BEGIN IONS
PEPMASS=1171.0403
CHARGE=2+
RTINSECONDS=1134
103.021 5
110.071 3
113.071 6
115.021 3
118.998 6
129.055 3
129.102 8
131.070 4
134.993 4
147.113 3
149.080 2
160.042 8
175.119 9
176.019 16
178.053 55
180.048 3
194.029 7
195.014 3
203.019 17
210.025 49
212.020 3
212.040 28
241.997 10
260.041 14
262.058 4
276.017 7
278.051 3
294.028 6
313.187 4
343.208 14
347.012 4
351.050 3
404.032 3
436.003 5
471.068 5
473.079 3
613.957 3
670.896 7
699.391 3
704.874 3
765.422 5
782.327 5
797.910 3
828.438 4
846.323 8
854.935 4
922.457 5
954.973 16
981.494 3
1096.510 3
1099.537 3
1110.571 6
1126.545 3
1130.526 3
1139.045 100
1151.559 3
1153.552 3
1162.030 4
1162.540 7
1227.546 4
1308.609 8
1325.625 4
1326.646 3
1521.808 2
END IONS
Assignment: [Acetyl]-M[Oxidation]QDAENVAVPEAAEERAEPAR [0.99]
Modifications: acetylation on the N-terminus and oxidation on M1
Chemical formula: C95H153N29O38S
Precursor mass error: +0.4 ppm
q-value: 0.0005
Protein's organism: Mus musculus
Measured neutral mass: 2340.066 Da
Order not shown by the fragments: M1-D3, A4-E5, A8-V9, P10-E11, A12-E14, R16-E18, P19-A20
Assignments:
- y1, 175.119
- y3, 343.208
- y6, 699.391
- b7-CH4SO, 782.327
- y15 2+, 797.910
- y7, 828.438
- b7, 846.323
- y16 2+, 854.935
- y18 2+, 954.973
- y10, 1099.537
- prec-CH4SO 2+, 1139.045
- prec-H2O 2+, 1162.030
- prec-NH3 2+, 1162.540
- y12-NH3, 1308.609
- y12, 1325.625

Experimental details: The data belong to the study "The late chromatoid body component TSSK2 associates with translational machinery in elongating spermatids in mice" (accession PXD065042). The analysed material came from Mus musculus. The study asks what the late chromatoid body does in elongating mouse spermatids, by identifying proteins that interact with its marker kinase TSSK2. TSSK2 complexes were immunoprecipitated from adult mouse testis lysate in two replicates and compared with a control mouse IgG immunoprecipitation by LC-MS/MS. Recorded for this sample: strain: C57BL/6; material: testis lysate; treatment: anti-TSSK2 immunoprecipitation; extract: co-immunoprecipitation on Protein G beads. Cleavage enzyme: trypsin. Note that the data were acquired on Q Exactive HF with HCD fragmentation.